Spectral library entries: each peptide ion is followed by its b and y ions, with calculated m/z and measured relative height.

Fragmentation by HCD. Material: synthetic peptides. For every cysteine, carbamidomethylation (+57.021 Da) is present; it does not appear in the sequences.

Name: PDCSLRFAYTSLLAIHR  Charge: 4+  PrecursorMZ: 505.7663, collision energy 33
175.119 = 258 <y1> / 213.087 = 71 <b2> / 248.653 = 111 <y4^2> / 305.195 = 130 <y5^2> / 312.178 = 291 <y2> / 373.118 = 73 <b3>
425.262 = 413 <y3> / 438.705 = 59 <b7^2> / 474.224 = 268 <b8^2> / 496.299 = 1000 <y4> / 555.755 = 101 <b9^2> / 606.279 = 135 <b10^2>
609.383 = 514 <y5> / 649.795 = 200 <b11^2> / 722.467 = 85 <y6> / 947.440 = 92 <b8> / 1298.583 = 95 <b11>

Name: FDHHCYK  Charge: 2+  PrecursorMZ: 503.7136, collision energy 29
147.113 = 278 <y1> / 310.176 = 60 <y2> / 372.666 = 1000 <y5^2> / 400.162 = 211 <b3> / 430.179 = 230 <y6^2> / 470.207 = 91 <y3>
537.220 = 83 <b4> / 607.266 = 381 <y4> / 697.251 = 85 <b5> / 744.325 = 100 <y5> / 859.352 = 83 <y6>

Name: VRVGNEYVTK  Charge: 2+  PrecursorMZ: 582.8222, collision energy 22
147.113 = 667 <y1> / 248.160 = 990 <y2> / 256.177 = 72 <b2> / 347.229 = 142 <y3> / 409.711 = 147 <b7^2> / 459.246 = 113 <b8^2>
509.769 = 271 <b9^2> / 510.292 = 360 <y4> / 533.288 = 61 <y9^2> / 655.352 = 374 <b6> / 818.416 = 439 <b7> / 909.468 = 180 <y8>
917.484 = 1000 <b8> / 1018.532 = 519 <b9>

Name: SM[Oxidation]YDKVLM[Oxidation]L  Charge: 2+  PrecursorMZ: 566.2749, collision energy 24
132.102 = 552 <y1> / 235.075 = 602 <b2> / 279.137 = 457 <y2> / 392.221 = 144 <y3> / 500.728 = 643 <b8^2> / 734.412 = 280 <y6>
740.328 = 216 <b6> / 853.412 = 576 <b7> / 897.475 = 1000 <y7>

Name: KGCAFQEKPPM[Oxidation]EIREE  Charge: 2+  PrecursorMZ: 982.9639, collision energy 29
346.154 = 72 <b3> / 417.191 = 121 <b4> / 433.204 = 64 <y3> / 546.288 = 271 <y4> / 564.260 = 171 <b5> / 692.318 = 167 <b6>
821.361 = 333 <b7> / 822.366 = 69 <y6> / 844.916 = 60 <b14^2> / 890.406 = 77 <y14^2> / 909.437 = 94 <b15^2> / 918.916 = 246 <y15^2>
919.419 = 218 <y7> / 949.456 = 936 <b8> / 1016.472 = 1000 <y8> / 1046.509 = 63 <b9> / 1144.567 = 148 <y9> / 1273.609 = 75 <y10>
1419.640 = 43 <b12>

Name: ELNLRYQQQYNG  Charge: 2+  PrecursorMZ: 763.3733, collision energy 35
190.082 = 678 <y2> / 243.134 = 242 <b2> / 353.146 = 146 <y3> / 357.177 = 339 <b3> / 470.261 = 170 <b4> / 523.275 = 107 <b8^2>
587.304 = 73 <b9^2> / 626.362 = 706 <b5> / 789.425 = 313 <b6> / 917.484 = 851 <b7> / 1045.542 = 1000 <b8> / 1056.486 = 126 <y8>
1169.570 = 97 <y9> / 1173.601 = 706 <b9> / 1283.613 = 177 <y10> / 1336.664 = 101 <b10>

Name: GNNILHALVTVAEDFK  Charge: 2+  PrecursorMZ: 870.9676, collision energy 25
147.113 = 150 <y1> / 172.072 = 57 <b2> / 286.115 = 419 <b3> / 294.181 = 718 <y2> / 399.199 = 451 <b4> / 409.208 = 244 <y3>
512.283 = 193 <b5> / 538.251 = 112 <y4> / 566.827 = 47 <b11^2> / 602.346 = 38 <b12^2> / 609.288 = 267 <y5> / 615.330 = 305 <y11^2>
649.342 = 554 <b6> / 671.872 = 257 <y12^2> / 708.356 = 155 <y6> / 720.379 = 467 <b7> / 724.381 = 115 <b14^2> / 728.414 = 84 <y13^2>
785.435 = 182 <y14^2> / 809.404 = 346 <y7> / 833.463 = 316 <b8> / 842.457 = 39 <y15^2> / 908.472 = 326 <y8> / 932.531 = 438 <b9>
1021.556 = 465 <y9> / 1033.579 = 112 <b10> / 1092.594 = 646 <y10> / 1132.647 = 130 <b11> / 1203.684 = 110 <b12> / 1229.652 = 1000 <y11>
1332.727 = 146 <b13> / 1342.737 = 643 <y12> / 1447.754 = 548 <b14> / 1594.822 = 80 <b15>

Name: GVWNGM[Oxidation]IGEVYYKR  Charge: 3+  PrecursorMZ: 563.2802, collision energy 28
157.097 = 306 <b2> / 175.119 = 123 <y1> / 303.214 = 42 <y2> / 315.174 = 49 <y4^2> / 364.708 = 97 <y5^2> / 429.229 = 29 <y6^2>
457.219 = 33 <b4> / 457.740 = 101 <y7^2> / 466.277 = 107 <y3> / 514.282 = 133 <y8^2> / 587.800 = 119 <y9^2> / 616.311 = 759 <y10^2>
629.341 = 272 <y4> / 673.332 = 891 <y11^2> / 728.409 = 137 <y5> / 757.361 = 89 <b13^2> / 766.372 = 1000 <y12^2> / 815.906 = 95 <y13^2>
857.452 = 51 <y6> / 914.473 = 287 <y7> / 1027.557 = 134 <y8> / 1174.593 = 19 <y9> / 1231.614 = 51 <y10>